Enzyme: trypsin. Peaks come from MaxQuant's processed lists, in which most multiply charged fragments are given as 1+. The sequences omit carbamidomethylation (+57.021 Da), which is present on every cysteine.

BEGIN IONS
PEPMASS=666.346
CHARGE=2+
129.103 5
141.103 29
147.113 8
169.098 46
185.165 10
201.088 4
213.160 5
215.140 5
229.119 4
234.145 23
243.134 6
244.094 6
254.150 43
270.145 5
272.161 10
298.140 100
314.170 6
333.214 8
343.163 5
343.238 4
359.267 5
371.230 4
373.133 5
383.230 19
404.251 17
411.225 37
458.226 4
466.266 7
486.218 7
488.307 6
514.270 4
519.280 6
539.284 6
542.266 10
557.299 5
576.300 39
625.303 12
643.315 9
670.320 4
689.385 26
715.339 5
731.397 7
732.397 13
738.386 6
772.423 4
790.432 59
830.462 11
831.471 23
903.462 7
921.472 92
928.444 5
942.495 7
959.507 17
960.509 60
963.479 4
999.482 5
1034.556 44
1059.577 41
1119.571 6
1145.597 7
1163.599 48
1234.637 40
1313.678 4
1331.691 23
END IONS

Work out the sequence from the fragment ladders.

The uncharged mass of the precursor at m/z 666.346 (2+) is 1330.677 Da.

y ladder, read from the C-terminal end, beginning with water plus a proton (19.018):
y1 147.113: +128.095 = K
y2 234.145: +87.032 = S
y3 333.214: +99.069 = V
y4 404.251: +71.037 = A
y5 519.280: +115.029 = D
y6 576.300: +57.020 = G
y7 689.385: +113.085 = L/I
y8 790.432: +101.047 = T
y9 921.472: +131.040 = M
y10 1034.556: +113.084 = L/I
y11 1163.599: +129.043 = E
y12 1234.637: +71.038 = A
Mass difference, last y ion to MH+: 97.05 = P

The b series goes from the N-terminus, and its starting value is a proton (1.007):
b2 169.098: +168.091 = a gap, perhaps A + P
b3 298.140: +129.042 = E
b4 411.225: +113.085 = L/I
b5 542.266: +131.041 = M
b6 643.315: +101.049 = T
b(n) 928.444: +285.129 = a gap, perhaps E + R, or V + W
b(n) 999.482: +71.038 = A
Gap from the last b ion to MH+ - H2O: 314.19 = a gap, perhaps K + W

Record: peptide PAEIMTIGDAVSK, matched; mass 1330.680 Da, calculated. Caveat: nothing in these steps tells L from I.

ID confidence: almost certain
Fragment assignments: 129.103: y1-H2O, 141.103: a2, 147.113: y1, 169.098: b2, 201.088: internal AE, 215.140: internal TI, 234.145: y2, 243.134: internal EI, 244.094: internal GDA, 254.150: internal TIG-H2O, 270.145: a3, 272.161: internal TIG, 298.140: b3, 314.170: internal AEI, 333.214: y3, 343.163: internal GDAV, 383.230: a4, 404.251: y4, 411.225: b4, 514.270: a5, 519.280: y5, 542.266: b5, 576.300: y6, 625.303: b6-H2O, 643.315: b6, 689.385: y7, 738.386: b7-H2O, 772.423: y8-H2O, 790.432: y8, 903.462: y9-H2O, 921.472: y9, 928.444: b9, 999.482: b10, 1034.556: y10, 1145.597: y11-H2O, 1163.599: y11, 1234.637: y12, 1331.691: p